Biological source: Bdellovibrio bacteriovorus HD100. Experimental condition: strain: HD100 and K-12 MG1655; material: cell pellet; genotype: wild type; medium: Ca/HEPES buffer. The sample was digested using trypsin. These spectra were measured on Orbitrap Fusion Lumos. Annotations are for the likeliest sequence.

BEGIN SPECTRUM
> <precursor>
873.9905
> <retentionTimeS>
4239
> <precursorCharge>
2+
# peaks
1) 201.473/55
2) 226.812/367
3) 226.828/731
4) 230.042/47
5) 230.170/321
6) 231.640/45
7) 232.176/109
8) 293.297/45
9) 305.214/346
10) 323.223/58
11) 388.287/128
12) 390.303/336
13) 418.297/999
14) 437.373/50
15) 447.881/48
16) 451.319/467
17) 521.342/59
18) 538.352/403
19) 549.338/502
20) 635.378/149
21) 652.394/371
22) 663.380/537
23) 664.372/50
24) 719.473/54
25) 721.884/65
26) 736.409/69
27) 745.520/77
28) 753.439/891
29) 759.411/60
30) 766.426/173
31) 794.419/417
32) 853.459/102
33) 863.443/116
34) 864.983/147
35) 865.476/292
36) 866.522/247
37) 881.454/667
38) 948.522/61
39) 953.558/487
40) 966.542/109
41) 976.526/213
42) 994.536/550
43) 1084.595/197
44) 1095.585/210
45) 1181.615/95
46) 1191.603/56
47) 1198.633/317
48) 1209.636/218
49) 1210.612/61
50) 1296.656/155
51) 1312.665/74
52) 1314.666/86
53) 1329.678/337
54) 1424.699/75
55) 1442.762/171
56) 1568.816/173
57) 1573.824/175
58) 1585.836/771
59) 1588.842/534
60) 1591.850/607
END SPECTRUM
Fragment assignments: 451.32 -> y1, 538.35 -> y2, 652.39 -> y3, 753.44 -> y4, 866.52 -> y5, 953.56 -> y6, 1084.60 -> y7, 1198.63 -> y8, 1329.68 -> y9, 418.30 -> b1, 549.34 -> b2, 663.38 -> b3, 794.42 -> b4, 881.45 -> b5, 994.54 -> b6, 1095.59 -> b7, 1209.64 -> b8, 1296.66 -> b9, 736.41 -> y4-NH3, 1181.62 -> y8-NH3, 1312.67 -> y9-NH3, 863.44 -> b5-H2O, 976.53 -> b6-H2O, 1191.60 -> b8-H2O, 390.30 -> a1, 521.34 -> a2, 635.38 -> a3, 766.43 -> a4, 853.46 -> a5, 966.54 -> a6, 864.98 -> precursor-H2O^2, 865.48 -> precursor-NH3^2, 305.21 -> intact tag
What it could be:
- [TMTpro]-LMNMSITNSK[TMTpro] (near certain, 99%)
Modified residues: a TMTpro tag on the N-terminus and a TMTpro tag on K10
Monoisotopic mass: 1745.9665 Da
Precursor error: -0.0 ppm
From protein: Cell wall surface anchor family protein (Bd2872, Q6MJA9)
Position in protein: 312-321
Organism: Bdellovibrio bacteriovorus
Precursor neutral mass: 1745.966 Da
Order not fixed by the main ion series: none